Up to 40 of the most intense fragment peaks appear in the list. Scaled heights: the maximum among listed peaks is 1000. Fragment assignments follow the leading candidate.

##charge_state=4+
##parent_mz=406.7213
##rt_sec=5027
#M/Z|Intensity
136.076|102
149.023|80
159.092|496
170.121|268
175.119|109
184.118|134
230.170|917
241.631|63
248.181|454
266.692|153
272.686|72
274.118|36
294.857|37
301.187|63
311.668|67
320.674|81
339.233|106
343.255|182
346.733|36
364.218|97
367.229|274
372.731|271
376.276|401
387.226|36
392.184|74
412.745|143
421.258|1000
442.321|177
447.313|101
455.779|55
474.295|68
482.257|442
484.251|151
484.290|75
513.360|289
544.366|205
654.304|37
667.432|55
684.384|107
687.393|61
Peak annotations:
376.276 y_1
266.692 y_2 2+
372.731 y_4 2+
421.258 y_5 2+
367.229 b_1
184.118 b_1 2+
482.257 b_2
241.631 b_2 2+
392.184 b_4 2+
364.218 y_4-NH3 2+
412.745 y_5-NH3 2+
339.233 a_1
159.092 Imm-W
230.170 intact tag
Best hit: [+229.1629]-HDWDPPDRK[+229.1629], high
PTMs: a TMT 6/10/11-plex tag on the N-terminus and a TMT 6/10/11-plex tag on K9
Elemental formula: C67[13C]8H112N18[15N]2O20
Share of listed intensity explained: 60%
Observed mass: 1622.856 Da

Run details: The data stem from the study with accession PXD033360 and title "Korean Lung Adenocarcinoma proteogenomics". Organism: Homo sapiens. Proteogenomic study of lung adenocarcinoma in never-smokers lacking EGFR and ALK alterations, integrating genome, transcriptome and TMT-based proteome and phosphoproteome of tumors and adjacent normal tissue. Tumors were classified into proliferation, immune, angiogenesis and metabolism subgroups with distinct outcomes. Each run is one high-pH fraction of a TMT 10-plex set mixing several patients' samples. Recorded for this sample: material: lung tissue; clinical group: never-smoker lung adenocarcinoma without EGFR or ALK alteration; extract: tryptic peptides, high-pH reversed-phase fraction, global proteome; fraction: 5. Proteins were digested with trypsin. Fragmentation by HCD; spectra measured on Q Exactive.